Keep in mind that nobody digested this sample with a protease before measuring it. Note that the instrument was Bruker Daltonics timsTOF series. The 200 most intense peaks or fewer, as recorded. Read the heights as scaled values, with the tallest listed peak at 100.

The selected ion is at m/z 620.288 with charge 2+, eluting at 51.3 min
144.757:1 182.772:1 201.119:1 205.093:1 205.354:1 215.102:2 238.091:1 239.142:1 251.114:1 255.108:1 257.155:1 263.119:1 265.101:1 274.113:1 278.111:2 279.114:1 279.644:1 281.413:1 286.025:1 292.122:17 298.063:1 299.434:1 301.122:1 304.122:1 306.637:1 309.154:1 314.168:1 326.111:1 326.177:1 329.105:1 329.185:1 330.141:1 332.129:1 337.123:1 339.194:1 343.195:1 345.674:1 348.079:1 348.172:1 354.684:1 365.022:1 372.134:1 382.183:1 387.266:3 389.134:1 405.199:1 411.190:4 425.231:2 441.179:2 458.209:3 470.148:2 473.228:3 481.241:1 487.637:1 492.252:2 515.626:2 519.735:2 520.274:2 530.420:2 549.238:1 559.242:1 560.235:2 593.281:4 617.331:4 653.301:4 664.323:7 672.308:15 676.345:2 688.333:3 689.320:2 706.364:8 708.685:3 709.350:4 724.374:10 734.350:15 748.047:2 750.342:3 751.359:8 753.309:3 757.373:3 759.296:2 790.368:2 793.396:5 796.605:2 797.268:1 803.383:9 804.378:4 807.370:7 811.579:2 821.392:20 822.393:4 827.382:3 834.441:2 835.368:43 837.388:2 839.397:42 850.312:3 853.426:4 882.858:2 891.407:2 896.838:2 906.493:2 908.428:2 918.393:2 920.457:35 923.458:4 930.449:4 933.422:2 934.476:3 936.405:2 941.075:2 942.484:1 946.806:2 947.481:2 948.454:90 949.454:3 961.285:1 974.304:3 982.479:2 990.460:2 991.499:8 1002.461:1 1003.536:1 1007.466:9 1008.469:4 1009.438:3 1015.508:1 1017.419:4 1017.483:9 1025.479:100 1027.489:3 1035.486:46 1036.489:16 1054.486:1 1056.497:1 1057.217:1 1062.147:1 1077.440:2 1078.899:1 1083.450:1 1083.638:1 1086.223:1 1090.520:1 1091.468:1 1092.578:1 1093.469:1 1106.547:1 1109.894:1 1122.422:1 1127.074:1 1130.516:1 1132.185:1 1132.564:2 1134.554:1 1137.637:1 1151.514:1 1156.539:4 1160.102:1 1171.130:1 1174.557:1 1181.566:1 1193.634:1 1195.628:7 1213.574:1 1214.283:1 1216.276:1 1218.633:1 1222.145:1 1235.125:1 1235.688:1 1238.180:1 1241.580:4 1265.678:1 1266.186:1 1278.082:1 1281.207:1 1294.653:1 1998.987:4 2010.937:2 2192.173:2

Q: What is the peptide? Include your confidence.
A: DVWDRYISW - very high, 99%

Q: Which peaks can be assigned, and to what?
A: 205.093 -> y1+, 724.374 -> y5+, 839.397 -> y6+, 1025.479 -> y7+, 215.102 -> b2+, 672.308 -> b5+, 835.368 -> b6+, 948.454 -> b7+, 1035.486 -> b8+, 274.113 -> y2-H2O+, 706.364 -> y5-H2O+, 821.392 -> y6-H2O+, 1007.466 -> y7-H2O+, 1106.547 -> y8-H2O+, 930.449 -> b7-H2O+, 1017.483 -> b8-H2O+, 807.370 -> a6+, 920.457 -> a7+, 201.119 -> internal IS, 458.209 -> internal WDR, 822.393 -> y6-H2O+ isotope, 949.454 -> b7+ isotope, 1008.469 -> y7-H2O+ isotope, 1036.489 -> b8+ isotope

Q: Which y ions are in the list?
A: y1, y5, y6 and y7.

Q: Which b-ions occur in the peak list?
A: b2, b5, b6, b7 and b8.

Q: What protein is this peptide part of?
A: Mitotic checkpoint serine/threonine-protein kinase BUB1 beta (BUB1B, O60566), residues 76 to 84.